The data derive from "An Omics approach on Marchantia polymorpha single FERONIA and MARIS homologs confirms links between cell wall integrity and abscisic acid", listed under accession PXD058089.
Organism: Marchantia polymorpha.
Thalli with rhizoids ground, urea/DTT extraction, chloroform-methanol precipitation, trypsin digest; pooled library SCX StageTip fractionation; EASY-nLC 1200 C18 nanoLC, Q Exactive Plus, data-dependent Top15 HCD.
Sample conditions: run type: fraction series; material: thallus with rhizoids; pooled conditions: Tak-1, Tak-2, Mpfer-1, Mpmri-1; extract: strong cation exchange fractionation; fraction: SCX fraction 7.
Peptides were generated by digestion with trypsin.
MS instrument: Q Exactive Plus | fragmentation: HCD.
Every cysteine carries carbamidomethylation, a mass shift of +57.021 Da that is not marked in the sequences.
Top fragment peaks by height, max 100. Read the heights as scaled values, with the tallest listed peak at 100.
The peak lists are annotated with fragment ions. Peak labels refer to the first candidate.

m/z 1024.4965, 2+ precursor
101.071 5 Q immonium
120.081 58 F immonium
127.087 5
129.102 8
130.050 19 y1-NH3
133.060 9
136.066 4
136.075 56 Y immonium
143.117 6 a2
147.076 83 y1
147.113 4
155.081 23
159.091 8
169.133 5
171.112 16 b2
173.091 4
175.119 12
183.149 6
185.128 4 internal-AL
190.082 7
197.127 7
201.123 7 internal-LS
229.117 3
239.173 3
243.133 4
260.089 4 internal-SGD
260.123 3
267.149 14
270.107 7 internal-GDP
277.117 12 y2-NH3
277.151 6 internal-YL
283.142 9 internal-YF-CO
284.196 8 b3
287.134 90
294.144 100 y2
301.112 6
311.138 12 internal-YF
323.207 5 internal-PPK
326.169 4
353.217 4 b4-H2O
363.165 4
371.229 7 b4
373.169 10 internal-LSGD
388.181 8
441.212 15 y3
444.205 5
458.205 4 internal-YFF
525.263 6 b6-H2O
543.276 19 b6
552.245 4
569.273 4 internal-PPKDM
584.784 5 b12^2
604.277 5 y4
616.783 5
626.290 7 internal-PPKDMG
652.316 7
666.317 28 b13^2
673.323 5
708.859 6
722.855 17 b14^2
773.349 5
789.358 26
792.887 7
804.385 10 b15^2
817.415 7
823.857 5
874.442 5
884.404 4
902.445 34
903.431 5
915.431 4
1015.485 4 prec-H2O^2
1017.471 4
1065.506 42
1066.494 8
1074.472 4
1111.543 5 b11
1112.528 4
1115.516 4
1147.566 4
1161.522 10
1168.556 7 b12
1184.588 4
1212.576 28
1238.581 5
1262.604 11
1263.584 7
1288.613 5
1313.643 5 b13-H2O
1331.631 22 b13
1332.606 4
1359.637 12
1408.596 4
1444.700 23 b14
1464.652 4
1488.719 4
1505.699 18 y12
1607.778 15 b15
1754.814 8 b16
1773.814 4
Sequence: VALSGDPPKDMGYLYFFQ
Posterior probability: 99%
Could also be: none in contention
Mods: none | Formula: C97H138N20O27S | Monoisotopic mass: 2046.9761 Da | Share of listed intensity explained: 55% | Backbone bonds with an ion: 11 of 17 | Taxon: Marchantia polymorpha | Neutral mass: 2046.978 Da | Residues the ladder does not order: V1-A2, G5-D6, P7-M11